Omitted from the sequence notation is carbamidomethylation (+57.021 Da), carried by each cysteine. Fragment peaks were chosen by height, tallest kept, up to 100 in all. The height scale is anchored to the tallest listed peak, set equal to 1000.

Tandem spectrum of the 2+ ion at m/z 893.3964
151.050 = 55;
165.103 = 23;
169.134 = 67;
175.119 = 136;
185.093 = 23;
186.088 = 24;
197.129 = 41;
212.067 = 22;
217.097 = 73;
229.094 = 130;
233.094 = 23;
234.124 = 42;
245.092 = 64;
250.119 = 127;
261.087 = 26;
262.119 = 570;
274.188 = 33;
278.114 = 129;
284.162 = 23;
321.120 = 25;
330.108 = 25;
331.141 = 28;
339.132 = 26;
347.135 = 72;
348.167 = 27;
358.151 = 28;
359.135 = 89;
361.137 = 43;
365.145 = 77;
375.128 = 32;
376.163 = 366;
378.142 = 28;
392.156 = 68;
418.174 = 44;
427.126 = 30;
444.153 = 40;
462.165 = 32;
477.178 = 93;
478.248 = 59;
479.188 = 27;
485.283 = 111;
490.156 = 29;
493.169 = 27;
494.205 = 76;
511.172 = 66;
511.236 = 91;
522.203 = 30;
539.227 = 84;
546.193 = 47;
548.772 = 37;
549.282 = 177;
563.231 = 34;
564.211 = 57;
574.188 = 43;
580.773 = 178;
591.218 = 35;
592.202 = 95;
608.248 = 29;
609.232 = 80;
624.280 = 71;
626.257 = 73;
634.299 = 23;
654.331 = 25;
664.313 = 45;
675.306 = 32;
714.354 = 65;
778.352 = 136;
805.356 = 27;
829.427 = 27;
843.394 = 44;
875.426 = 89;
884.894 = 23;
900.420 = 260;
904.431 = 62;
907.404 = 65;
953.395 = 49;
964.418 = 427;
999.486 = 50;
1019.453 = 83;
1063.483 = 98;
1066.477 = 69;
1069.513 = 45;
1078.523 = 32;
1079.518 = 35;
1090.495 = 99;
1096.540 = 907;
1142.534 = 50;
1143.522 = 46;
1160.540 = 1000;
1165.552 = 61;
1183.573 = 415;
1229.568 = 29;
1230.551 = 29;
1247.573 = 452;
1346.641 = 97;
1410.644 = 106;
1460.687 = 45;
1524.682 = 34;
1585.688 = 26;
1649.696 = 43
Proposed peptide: FNNYSPVGENDAGM[Oxidation]VR [0.99]
Monoisotopic mass: 1784.7788 Da; Mass error: -0.3 ppm; From protein: Uncharacterized protein (A0A8R2AQY1); Protein's organism: Bombyx mori
Fragment assignments: y11 = 1160.540 | y11-CH4SO = 1096.540 | b2 = 262.119 | y12 = 1247.573 | y9 = 964.418 | y12-CH4SO = 1183.573 | b3 = 376.163 | y9-CH4SO = 900.420 | y11++ = 580.773 | y5 = 549.282 | y1 = 175.119 | y7 = 778.352 | internal NN = 229.094 | internal NY = 278.114 | internal NY-CO = 250.119 | y5-CH4SO = 485.283 | y13 = 1410.644 | y10 = 1063.483 | y13-CH4SO = 1346.641 | b3-NH3 = 359.135 | b4 = 539.227 | b5-NH3 = 609.232 | internal NYS = 365.145 | b5 = 626.257 | internal NYS-H2O = 347.135 | internal NNY = 392.156 | internal PV-CO = 169.134 | y8 = 907.404 | y7-CH4SO = 714.354 | b2-NH3 = 245.092 | y4 = 478.248 | y10-CH4SO = 999.486 | y11-H2O = 1142.534 | y11-NH3 = 1143.522 | y14-CH4SO = 1460.687 | y6 = 664.313 | y8-CH4SO = 843.394 | a2 = 234.124 | internal PV = 197.129 | y11-CH4SO++ = 548.772 | y14 = 1524.682 | y2 = 274.188 | b4-NH3 = 522.203 | y12-H2O = 1229.568 | b5-H2O = 608.248 | y12-NH3 = 1230.551 | b3-H2O = 358.151 | internal NNYS = 479.188 | b7-NH3 = 805.356 | a3 = 348.167 | internal SP = 185.093 | p-NH3++ = 884.894 | internal SPV = 284.162

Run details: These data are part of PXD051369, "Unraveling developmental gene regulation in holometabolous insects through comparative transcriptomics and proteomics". Sample organism: Bombyx mori. The sample: material: whole animal; time: pupa, day 3 post-pupation; stage: pupa. Digestion enzyme: trypsin. Instrument: Orbitrap Exploris 480; fragmentation: HCD.